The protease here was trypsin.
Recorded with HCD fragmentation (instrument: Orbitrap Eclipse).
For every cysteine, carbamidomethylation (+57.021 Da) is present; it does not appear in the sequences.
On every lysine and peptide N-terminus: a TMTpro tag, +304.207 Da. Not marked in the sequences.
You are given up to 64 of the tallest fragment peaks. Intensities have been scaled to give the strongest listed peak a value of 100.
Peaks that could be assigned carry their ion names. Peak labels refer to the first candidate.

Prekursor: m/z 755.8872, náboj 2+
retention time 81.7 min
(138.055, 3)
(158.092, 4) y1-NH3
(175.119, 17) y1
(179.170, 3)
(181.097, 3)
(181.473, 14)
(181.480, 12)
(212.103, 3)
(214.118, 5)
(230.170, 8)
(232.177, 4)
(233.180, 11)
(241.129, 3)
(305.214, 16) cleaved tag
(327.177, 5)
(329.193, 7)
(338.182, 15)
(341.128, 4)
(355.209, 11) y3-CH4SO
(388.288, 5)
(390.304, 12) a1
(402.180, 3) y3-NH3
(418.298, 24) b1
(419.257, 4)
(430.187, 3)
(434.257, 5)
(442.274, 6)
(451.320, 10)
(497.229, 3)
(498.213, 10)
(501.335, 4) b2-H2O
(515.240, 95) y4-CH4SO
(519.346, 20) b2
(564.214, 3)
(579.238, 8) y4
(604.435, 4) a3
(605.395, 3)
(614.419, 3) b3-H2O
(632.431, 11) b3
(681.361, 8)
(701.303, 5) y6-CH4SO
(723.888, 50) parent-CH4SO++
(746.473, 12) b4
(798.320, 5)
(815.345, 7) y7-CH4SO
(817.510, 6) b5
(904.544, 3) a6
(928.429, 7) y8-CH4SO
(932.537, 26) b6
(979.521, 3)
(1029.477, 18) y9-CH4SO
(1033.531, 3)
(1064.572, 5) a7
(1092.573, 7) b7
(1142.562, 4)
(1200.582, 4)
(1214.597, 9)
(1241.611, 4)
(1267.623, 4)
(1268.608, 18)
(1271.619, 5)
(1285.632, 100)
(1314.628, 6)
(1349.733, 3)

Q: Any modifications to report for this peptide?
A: Yes, the following: oxidation on M9.

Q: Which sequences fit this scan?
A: LTINADCPM(+15.99)R (prob. 99%)

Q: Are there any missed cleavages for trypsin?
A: Missed sites: 0.

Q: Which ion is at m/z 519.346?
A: Peak at m/z 519.346, assigned b2: the first 2 residues (LT), charge 1+.

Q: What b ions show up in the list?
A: b1, b2, b3, b4, b5, b6 and b7.

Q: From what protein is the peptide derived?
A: Gamma-aminobutyric acid receptor subunit alpha-6 (GABRA6, Q16445, Homo sapiens), residues 150 to 159 (not unique: other genes encoding it, 2).